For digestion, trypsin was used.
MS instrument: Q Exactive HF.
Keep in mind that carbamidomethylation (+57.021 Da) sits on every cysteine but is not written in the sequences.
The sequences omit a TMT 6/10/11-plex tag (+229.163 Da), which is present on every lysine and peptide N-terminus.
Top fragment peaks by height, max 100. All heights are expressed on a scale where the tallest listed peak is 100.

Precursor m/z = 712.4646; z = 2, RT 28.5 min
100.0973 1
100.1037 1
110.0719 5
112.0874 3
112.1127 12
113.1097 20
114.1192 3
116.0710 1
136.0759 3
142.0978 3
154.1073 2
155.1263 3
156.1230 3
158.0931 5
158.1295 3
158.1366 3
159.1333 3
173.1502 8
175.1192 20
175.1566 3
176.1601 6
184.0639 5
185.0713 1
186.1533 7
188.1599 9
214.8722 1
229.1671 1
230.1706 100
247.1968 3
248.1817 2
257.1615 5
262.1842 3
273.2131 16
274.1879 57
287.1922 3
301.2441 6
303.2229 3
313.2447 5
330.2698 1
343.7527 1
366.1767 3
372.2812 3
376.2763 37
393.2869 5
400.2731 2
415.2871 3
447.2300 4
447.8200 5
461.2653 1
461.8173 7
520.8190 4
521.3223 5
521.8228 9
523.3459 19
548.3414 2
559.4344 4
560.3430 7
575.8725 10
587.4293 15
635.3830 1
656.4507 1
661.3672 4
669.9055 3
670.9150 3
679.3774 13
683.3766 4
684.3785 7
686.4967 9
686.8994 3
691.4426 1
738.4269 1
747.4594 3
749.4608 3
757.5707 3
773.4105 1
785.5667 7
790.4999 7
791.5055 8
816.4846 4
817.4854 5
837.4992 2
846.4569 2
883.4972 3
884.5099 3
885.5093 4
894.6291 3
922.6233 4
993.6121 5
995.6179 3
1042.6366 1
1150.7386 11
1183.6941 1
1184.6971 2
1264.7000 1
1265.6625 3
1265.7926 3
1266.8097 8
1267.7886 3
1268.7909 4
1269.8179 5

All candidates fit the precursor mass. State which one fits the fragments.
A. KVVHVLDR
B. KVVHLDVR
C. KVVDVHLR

Chosen: B (KVVHLDVR).

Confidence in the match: 98%
Labelled peaks: 175.1192 (y1 +R) | 274.1879 (y2 +V) | 738.4269 (y6) | 837.4992 (y7 +V) | 587.4293 (b1 +K) | 686.4967 (b2 +V) | 785.5667 (b3 +V) | 922.6233 (b4 +H) | 461.8173 (b4^2) | 1150.7386 (b6 +LD) | 575.8725 (b6^2) | 158.0931 (y1-NH3) | 257.1615 (y2-NH3) | 559.4344 (a1) | 757.5707 (a3) | 894.6291 (a4) | 366.1767 (internal HLD) | 110.0719 (imm. H) | 112.0874 (imm. R-NH3) | 230.1706 (whole tag)